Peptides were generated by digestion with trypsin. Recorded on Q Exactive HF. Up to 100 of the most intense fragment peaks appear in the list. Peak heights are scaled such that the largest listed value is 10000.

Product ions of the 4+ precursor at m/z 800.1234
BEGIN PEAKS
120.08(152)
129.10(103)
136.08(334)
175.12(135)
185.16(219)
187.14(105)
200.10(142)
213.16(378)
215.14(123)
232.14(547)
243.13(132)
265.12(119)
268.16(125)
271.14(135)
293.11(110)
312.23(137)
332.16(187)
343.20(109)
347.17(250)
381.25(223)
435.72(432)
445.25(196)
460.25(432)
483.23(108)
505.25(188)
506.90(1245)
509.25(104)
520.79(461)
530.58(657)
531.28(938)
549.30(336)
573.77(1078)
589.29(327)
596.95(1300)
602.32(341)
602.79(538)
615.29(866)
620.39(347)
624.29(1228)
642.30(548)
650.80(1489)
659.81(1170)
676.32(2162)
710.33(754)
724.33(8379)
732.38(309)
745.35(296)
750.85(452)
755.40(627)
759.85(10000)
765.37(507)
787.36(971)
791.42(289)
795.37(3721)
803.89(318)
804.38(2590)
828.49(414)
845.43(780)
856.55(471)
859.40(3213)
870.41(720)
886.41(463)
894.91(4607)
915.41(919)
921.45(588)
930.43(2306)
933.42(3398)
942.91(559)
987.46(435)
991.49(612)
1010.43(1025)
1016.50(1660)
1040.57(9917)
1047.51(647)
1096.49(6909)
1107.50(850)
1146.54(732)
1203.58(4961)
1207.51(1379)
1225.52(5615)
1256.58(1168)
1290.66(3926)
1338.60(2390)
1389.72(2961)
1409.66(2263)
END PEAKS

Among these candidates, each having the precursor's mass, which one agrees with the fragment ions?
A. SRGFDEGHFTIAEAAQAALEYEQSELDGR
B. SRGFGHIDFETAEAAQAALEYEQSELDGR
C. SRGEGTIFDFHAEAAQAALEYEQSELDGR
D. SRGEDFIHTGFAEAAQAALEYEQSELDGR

SRGFGHIDFETAEAAQAALEYEQSELDGR, candidate B. Per candidate, the matched b and y ions number 25 for A, 32 for B, 25 for C and 25 for D.

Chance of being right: 99%
Assigned peaks:
* 759.85 = b14^2+
* 724.33 = b13^2+
* 1096.49 = y9
* 1225.52 = y10
* 894.91 = b17^2+
* 795.37 = b15^2+
* 933.42 = y8
* 859.40 = b16^2+
* 804.38 = y7
* 1338.60 = y11
* 930.43 = b18^2+
* 1409.66 = y12
* 676.32 = y6
* 650.80 = b12-H2O^2+
* 1207.51 = y10-H2O
* 596.95 = b17^3+
* 506.90 = b14^3+
* 624.29 = b11^2+
* 659.81 = b12^2+
* 573.77 = b10^2+
* 787.36 = y7-NH3
* 915.41 = y8-H2O
* 615.29 = b11-H2O^2+
* 1146.54 = b10
* 870.41 = b8
* 530.58 = b15^3+
* 755.40 = b7
* 642.30 = b6
* 232.14 = y2
* 886.41 = b17-NH3^2+
* 750.85 = b14-H2O^2+
* 435.72 = b8^2+
* 460.25 = y4
* 136.08 = Imm-Y
* 589.29 = y5
* 347.17 = y3
* 505.25 = b5
* 120.08 = Imm-F
* 200.10 = int AQ
* 175.12 = y1
* 243.13 = int LE
* 215.14 = int LE-CO
* 265.12 = int EY-CO
* 293.11 = int EY
* 483.23 = b13^3+
* 509.25 = b9^2+